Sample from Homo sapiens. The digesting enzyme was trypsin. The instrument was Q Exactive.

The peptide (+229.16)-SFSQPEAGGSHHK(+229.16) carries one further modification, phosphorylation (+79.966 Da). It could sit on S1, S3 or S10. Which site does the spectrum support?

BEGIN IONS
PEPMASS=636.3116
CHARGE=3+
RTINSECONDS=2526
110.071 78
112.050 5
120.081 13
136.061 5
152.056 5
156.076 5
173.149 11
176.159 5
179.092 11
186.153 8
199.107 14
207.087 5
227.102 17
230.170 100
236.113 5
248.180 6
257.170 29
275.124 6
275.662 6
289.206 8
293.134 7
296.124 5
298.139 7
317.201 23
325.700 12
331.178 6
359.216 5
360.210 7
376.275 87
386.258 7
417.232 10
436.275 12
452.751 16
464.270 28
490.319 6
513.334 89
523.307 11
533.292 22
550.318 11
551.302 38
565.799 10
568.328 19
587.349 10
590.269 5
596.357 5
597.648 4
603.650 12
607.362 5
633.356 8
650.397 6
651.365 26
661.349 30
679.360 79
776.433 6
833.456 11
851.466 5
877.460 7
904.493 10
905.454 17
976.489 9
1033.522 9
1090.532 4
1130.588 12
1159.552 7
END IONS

Looking at b3 at 551.302, b4 at 679.360 and b6 at 905.454, the match is with S10, not with S3. The observation of b2 at 464.270, b3 at 551.302 and b4 at 679.360 is consistent with S10 and inconsistent with S1. S10 carries the modification: (+229.16)-SFSQPEAGGS(+79.97)HHK(+229.16).

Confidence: 0.99
Assignments: 110.07 H immonium; 120.08 F immonium; 199.11 internal-PE-CO; 227.10 internal-PE; 230.17 whole tag; 257.17 y2 2+; 275.12 internal-HH; 289.21 a1; 298.14 internal-PEA; 317.20 b1; 325.70 y3 2+; 360.21 y4-H3PO4 2+; 376.28 y1; 417.23 y6-H3PO4 2+; 436.28 a2; 452.75 y7-H3PO4 2+; 464.27 b2; 513.33 y2; 523.31 a3; 533.29 b3-H2O; 551.30 b3; 565.80 y9-H3PO4 2+; 603.65 p-H3PO4 3+; 650.40 y3; 651.37 a4; 661.35 b4-H2O; 679.36 b4; 776.43 y5-H3PO4; 833.46 y6-H3PO4; 877.46 a6; 904.49 y7-H3PO4; 905.45 b6; 976.49 b7; 1033.52 b8; 1090.53 b9; 1130.59 y9-H3PO4; 1159.55 b10-H3PO4